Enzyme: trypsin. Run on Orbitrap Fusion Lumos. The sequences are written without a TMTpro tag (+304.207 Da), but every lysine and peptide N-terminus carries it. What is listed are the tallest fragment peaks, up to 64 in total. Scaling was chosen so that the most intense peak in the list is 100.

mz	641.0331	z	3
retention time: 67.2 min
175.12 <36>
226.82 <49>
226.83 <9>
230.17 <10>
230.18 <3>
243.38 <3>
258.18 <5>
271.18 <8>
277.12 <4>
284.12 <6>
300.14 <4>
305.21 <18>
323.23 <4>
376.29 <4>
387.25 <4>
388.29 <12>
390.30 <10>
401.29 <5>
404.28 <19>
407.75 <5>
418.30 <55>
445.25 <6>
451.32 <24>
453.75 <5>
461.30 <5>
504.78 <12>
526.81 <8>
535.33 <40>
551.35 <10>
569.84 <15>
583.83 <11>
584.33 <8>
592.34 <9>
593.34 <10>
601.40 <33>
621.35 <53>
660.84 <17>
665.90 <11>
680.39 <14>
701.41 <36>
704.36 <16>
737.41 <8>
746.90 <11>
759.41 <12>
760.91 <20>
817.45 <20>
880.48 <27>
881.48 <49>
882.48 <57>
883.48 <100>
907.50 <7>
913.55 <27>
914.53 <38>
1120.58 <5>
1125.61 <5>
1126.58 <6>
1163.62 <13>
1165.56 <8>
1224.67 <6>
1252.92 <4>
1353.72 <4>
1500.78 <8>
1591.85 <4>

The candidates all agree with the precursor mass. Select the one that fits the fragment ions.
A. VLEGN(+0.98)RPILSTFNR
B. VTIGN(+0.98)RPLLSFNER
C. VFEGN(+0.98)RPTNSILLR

C: VFEGN(+0.98)RPTNSILLR.

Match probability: 95%
Ions assigned:
mz,ion
175.12,y1
401.29,y3
601.40,y5
913.55,y8
535.33,y9++
621.35,y11++
759.41,y13++
404.28,b1
551.35,b2
680.39,b3
737.41,b4
504.78,b6++
660.84,b9++
704.36,b10++
760.91,b11++
817.45,b12++
271.18,y2-NH3
526.81,y9-NH3++
583.83,y10-H2O++
584.33,y10-NH3++
1224.67,y11-NH3
1353.72,y12-NH3
1500.78,y13-NH3
376.29,a1
305.21,whole tag